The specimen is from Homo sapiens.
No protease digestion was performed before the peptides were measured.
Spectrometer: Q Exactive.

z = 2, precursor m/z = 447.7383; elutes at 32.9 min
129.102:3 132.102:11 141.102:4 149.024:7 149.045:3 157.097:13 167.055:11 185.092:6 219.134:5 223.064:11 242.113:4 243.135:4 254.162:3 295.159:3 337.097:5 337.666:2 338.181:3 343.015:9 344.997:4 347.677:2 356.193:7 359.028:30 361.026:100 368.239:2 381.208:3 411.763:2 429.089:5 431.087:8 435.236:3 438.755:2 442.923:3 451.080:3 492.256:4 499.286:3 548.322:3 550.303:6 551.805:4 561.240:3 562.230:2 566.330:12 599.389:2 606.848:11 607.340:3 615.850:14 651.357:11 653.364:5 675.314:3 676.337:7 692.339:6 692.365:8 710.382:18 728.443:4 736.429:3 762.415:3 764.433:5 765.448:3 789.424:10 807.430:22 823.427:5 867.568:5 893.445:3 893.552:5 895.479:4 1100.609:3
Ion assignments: y1 at 132.102 | a2 at 157.097 | b2 at 185.092 | y2 at 219.134 | b3 at 242.113 | y3-H2O at 338.181 | y3 at 356.193 | internal SPLH at 435.236 | y5-H2O at 548.322 | y5 at 566.330 | y6 at 653.364 | b7 at 676.337 | y7 at 710.382 | y8-H2O at 789.424 | y8 at 807.430
Top hit: SPGSPLHSL, 50% / SPGSPIHSL, 50%
Mass alone cannot separate the I and L versions.
Observed mass: 893.462 Da